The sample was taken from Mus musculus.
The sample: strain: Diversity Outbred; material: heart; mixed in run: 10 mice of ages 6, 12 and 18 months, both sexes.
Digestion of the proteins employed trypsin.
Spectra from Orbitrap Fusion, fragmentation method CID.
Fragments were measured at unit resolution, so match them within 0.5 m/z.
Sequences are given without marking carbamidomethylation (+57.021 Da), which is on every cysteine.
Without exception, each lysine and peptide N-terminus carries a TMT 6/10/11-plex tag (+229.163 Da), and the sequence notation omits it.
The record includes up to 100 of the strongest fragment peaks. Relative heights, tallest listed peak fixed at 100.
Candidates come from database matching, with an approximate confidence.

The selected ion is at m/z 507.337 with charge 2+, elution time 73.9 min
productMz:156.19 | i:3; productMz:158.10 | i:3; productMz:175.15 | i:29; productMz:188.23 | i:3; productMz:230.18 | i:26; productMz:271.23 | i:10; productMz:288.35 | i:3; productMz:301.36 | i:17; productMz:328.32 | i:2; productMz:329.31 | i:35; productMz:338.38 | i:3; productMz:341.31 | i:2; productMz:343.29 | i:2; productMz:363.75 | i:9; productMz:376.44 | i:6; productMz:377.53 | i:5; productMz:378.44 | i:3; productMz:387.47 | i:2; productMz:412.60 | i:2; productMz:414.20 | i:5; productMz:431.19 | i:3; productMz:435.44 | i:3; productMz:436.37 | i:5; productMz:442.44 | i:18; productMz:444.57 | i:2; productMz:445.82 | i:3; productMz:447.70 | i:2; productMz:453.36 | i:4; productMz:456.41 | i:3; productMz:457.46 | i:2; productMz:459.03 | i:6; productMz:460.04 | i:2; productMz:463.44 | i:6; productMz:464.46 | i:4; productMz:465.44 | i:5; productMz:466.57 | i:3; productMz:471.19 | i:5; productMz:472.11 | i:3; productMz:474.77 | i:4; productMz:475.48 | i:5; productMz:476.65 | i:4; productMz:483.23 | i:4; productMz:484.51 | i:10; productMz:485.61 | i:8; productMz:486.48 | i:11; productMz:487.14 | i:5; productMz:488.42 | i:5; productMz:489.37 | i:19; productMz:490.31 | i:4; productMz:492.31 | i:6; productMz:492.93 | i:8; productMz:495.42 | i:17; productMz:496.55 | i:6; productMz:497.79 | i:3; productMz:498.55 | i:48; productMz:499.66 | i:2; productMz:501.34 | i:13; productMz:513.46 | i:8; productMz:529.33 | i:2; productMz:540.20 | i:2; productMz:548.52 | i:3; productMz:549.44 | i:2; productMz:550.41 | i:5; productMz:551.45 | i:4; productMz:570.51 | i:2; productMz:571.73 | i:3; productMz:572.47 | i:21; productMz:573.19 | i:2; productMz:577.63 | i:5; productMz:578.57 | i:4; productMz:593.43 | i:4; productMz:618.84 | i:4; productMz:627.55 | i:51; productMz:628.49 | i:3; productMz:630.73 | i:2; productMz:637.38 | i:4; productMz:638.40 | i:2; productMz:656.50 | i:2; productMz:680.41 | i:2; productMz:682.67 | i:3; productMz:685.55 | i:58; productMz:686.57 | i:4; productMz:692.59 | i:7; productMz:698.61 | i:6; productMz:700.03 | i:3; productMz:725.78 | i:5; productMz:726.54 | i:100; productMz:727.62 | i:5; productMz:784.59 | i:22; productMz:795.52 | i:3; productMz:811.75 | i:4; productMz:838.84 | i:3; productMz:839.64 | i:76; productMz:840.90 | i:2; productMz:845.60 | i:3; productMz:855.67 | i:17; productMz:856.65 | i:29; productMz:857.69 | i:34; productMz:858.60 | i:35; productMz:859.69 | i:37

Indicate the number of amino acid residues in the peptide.
7 residues.

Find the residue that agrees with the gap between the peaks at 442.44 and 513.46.
They sit 71.02 apart, and that matches alanine (A) (residue mass 71.04).

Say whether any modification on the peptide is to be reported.
No, none.

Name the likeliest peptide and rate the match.
* VLANVIR	high

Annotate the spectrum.
- 175.15: y1
- 271.23: y2-NH3
- 288.35: y2
- 301.36: a1
- 329.31: b1
- 442.44: b2
- 495.42: b3-H2O
- 496.55: b3-H2O M+1
- 498.55: p-H2O^2+
- 501.34: y4
- 513.46: b3
- 572.47: y5
- 627.55: b4
- 628.49: b4 M+1
- 685.55: y6
- 686.57: y6 M+1
- 726.54: b5
- 727.62: b5 M+1
- 839.64: b6